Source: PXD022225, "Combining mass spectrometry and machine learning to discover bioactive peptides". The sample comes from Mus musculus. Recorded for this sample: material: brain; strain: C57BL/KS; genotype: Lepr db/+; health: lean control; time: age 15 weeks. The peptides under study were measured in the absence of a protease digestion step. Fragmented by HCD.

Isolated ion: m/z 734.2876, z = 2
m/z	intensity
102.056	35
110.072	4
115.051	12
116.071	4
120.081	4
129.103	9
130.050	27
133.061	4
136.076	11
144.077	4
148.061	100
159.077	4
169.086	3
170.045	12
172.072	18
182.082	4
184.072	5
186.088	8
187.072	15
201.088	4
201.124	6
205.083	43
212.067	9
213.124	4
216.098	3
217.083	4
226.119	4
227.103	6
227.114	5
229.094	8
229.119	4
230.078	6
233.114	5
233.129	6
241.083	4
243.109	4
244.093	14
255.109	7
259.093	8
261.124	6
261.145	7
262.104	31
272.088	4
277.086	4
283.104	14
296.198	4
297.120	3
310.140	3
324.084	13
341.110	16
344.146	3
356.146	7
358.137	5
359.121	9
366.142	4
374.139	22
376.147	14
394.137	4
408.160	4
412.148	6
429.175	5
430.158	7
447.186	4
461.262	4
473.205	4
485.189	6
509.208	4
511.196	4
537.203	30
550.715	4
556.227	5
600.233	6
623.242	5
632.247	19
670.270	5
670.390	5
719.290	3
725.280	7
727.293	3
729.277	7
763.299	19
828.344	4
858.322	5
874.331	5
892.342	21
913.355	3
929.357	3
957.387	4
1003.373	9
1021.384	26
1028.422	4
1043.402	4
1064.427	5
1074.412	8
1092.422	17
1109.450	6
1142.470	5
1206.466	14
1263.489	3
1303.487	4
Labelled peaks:
* 148.061 = y1
* 205.083 = y2
* 102.056 = imm(E)
* 262.104 = y3
* 537.203 = b4
* 130.050 = y1-18
* 1021.384 = b8
* 374.139 = internal PM[Oxidation]E
* 892.342 = b7
* 763.299 = b6
* 172.072 = internal NG
* 1092.422 = b9
* 187.072 = y2-18
* 1206.466 = b10
* 376.147 = y4
* 244.093 = y3-18
* 115.051 = internal GG
* 136.076 = imm(Y)
* 1003.373 = b8-18
* 359.121 = y4-17
* 1074.412 = b9-18
* 186.088 = internal AN
* 259.093 = internal EE
* 229.094 = internal NGG
* 356.146 = internal EPE
* 729.277 = internal PM[Oxidation]EPEE
* 430.158 = y5-17
* 725.280 = precursor-18(2+)
* 600.233 = internal PM[Oxidation]EPE
* 227.103 = internal EP
* 485.189 = internal EPEE
* 233.129 = a2
* 261.124 = b2
* 358.137 = y4-18
* 429.175 = y5-18
* 874.331 = b7-18
* 1142.470 = b10-64
* 670.270 = internal PEEEAN
* 1064.427 = a9
* 556.227 = internal PEEEA
* 408.160 = b3
* 201.088 = internal EA
* 509.208 = a4
* 1028.422 = b9-64
* 473.205 = b4-64
* 241.083 = internal EE-18
* 277.086 = internal M[Oxidation]E
* 243.109 = internal ANG
* 957.387 = b8-64
* 144.077 = internal NG-28
* 828.344 = b7-64
* 1303.487 = b12-17
* 447.186 = y5
* 1263.489 = b11
* 913.355 = y9-18
Sequence: YPM[Oxidation]EPEEEANGGE
Conf.: 0.95
Competing matches: PYM[Oxidation]EPEEEANGGE (0.05)
The peaks leave doubt about the order of one residue pair.
Mods: oxidation on M3
Monoisotopic mass: 1466.5508 Da
Share of listed intensity explained: 72%
Cleavages seen: 10 of 12
Source protein: Proenkephalin-A (Penk, P22005)
Residues the ladder does not order: Y1-P2, P5-E6